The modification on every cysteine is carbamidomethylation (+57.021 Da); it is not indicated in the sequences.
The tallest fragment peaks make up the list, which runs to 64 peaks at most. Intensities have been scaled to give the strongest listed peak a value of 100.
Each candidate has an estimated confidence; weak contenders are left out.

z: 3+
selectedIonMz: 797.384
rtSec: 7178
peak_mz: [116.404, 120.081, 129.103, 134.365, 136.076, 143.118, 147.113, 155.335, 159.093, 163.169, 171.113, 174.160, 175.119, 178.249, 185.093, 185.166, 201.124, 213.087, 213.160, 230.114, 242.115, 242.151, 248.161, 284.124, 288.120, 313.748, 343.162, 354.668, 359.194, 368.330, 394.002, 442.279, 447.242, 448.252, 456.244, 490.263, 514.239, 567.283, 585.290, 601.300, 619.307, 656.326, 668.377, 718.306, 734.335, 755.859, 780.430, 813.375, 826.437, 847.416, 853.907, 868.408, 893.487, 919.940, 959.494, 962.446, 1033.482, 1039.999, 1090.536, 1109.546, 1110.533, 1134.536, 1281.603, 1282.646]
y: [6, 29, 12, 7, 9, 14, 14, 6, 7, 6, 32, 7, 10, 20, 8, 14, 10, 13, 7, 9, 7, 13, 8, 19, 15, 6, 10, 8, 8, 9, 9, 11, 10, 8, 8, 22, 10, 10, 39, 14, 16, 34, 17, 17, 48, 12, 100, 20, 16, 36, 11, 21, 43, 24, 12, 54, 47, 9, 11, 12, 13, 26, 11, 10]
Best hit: AVAPSSALEPDAFTADLDENQTK, 0.99
Modifications: none
Molecular formula: C102H160N26O40
Explained intensity: 49%
Backbone bonds with an ion: 13 of 22
Neutral mass: 2389.130 Da
Order taken from the database: A1-V2, P4-E9, P10-A12, N20-Q21
Labelled peaks:
147.113	y1
248.161	y2
490.263	y4
619.307	y5
734.335	y6
847.416	y7
962.446	y8
1033.482	y9
1134.536	y10
1281.603	y11
1110.533	y21 2+
171.113	b2
242.151	b3
826.437	b9
1109.546	b12
129.103	y1-H2O
359.194	y3-NH3
601.300	y5-H2O
143.118	a2
284.124	int PDA
288.120	int TAD
343.162	int APSS
456.244	int PSSAL
585.290	int PSSALE
120.081	imm F

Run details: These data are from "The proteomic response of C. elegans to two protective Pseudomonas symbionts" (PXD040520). This one is from Caenorhabditis elegans. Conditions of this sample: material: whole body; genotype: wild type; treatment: Escherichia coli OP50 (control); time: 12 h post L4 (young adult); medium: peptone-free medium plates. Proteins were subjected to digestion with trypsin. Instrument: Orbitrap Fusion Lumos, HCD.